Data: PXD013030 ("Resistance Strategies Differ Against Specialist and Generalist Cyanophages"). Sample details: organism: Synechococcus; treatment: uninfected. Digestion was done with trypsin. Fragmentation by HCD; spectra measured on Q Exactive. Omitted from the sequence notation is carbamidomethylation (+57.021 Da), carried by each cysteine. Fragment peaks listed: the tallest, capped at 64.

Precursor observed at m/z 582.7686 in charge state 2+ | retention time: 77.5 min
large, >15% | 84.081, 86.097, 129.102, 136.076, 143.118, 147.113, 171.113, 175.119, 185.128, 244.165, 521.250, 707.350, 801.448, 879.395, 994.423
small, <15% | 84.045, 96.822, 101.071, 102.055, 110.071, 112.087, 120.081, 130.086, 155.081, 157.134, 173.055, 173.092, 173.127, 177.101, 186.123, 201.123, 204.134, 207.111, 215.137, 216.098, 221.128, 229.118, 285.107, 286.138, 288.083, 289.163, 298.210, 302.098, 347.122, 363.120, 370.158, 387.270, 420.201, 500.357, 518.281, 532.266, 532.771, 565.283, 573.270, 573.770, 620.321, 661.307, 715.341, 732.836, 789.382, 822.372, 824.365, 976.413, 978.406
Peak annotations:
ion	m/z
imm L/I	86.097
imm R-17	112.087
a2	143.118
b2	171.113
int. DG	173.055
int. VT-28	173.127
y1	175.119
int. VT	201.123
int. LD	229.118
b3	286.138
int. DGD	288.083
y2	289.163
y3	420.201
y4	521.250
precursor-18^2	573.770
y5	620.321
y6	707.350
y7	822.372
y8	879.395
y9-18	976.413
y9	994.423
Proposed peptide: GLDGDSVTMNR
Assignment confidence: 99%
Modifications: none
Molecular formula: C45H77N15O19S
Calculated mass: 1163.5241 Da
Explained intensity: 57%
Backbone bonds with an ion: 9 of 10
Termini: one end was not made by the enzyme
Residues whose order the peaks leave open: G1-L2